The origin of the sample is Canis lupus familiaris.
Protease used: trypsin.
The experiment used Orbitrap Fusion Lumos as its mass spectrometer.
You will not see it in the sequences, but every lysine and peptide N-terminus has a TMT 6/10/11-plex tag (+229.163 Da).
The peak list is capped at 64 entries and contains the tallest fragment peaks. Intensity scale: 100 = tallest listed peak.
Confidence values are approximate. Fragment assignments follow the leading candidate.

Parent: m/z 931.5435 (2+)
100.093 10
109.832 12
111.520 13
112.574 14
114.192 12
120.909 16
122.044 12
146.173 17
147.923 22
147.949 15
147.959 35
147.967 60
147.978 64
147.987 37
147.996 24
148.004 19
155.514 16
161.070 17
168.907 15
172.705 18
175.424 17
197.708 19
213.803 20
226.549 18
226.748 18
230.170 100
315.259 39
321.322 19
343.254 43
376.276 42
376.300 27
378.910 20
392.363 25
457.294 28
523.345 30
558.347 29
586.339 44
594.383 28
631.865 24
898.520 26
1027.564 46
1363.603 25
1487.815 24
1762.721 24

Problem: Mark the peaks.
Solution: 376.276 [y1 +K]; 523.345 [y2 +F]; 594.383 [y3 +A]; 343.254 [b1 +I]; 457.294 [b2 +N]; 586.339 [b3 +E]; 898.520 [b6 +LQA]; 1027.564 [b7 +E]; 315.259 [a1]; 558.347 [a3]; 230.170 [whole tag]

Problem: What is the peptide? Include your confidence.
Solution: INELQAELQAFK (secure, 99%)

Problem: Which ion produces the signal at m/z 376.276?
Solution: m/z 376.276, ion y1, the last residue (K), charge 1+.

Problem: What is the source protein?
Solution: Diaphanous related formin 3 (DIAPH3, A0A8C0QD99), residues 534 to 545.

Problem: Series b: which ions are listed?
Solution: b1, b2, b3, b6 and b7.